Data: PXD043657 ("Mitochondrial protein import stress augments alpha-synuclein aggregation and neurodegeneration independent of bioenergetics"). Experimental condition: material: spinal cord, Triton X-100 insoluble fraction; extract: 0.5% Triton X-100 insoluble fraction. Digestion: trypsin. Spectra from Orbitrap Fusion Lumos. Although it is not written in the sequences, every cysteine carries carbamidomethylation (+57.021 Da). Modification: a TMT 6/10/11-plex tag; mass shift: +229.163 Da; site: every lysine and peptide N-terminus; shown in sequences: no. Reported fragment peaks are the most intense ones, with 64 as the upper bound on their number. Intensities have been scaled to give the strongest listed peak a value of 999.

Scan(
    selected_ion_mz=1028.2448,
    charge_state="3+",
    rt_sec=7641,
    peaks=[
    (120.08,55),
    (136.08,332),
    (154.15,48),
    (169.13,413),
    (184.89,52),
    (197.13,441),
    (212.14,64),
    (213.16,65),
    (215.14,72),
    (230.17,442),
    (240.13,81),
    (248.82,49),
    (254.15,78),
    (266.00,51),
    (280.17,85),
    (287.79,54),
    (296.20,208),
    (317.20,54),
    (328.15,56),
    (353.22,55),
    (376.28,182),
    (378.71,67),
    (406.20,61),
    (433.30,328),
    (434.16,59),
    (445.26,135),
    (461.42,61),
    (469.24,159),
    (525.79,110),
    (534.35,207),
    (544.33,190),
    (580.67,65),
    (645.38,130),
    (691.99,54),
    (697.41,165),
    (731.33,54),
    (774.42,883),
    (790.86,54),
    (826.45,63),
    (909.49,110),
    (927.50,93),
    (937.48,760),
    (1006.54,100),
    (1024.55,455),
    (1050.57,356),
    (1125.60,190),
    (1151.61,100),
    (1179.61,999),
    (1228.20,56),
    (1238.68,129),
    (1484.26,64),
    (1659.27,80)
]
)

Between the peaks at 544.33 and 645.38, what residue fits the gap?
The separation is 101.05, consistent with threonine (T) at residue mass 101.05.

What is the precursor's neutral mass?
By the relation M = (m/z − 1.00728) × 3, M is 3081.713 Da.

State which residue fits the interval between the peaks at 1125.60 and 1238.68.
A residue mass of 113.08, that of leucine or isoleucine (L/I), matches the observed gap of 113.08.

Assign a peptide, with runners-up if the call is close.
SQVTEYLEPVVLGTVITPTEYTGK, 99%

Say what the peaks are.
y1 (376.28); y2 (433.30); y3 (534.35); y4 (697.41); y5 (826.45); y6 (927.50); y7 (1024.55); y8 (1125.60); y9 (1238.68); b1 (317.20); b2 (445.26); b3 (544.33); b4 (645.38); b5 (774.42); b6 (937.48); b7 (1050.57); b8 (1179.61); y6-H2O (909.49); y7-H2O (1006.54); a8 (1151.61); PV-CO internal (169.13); PV internal (197.13); VL internal (213.16); IT internal (215.14); PVV internal (296.20); PTE internal (328.15); EYL internal (406.20); Y immonium (136.08); tag ion (230.17)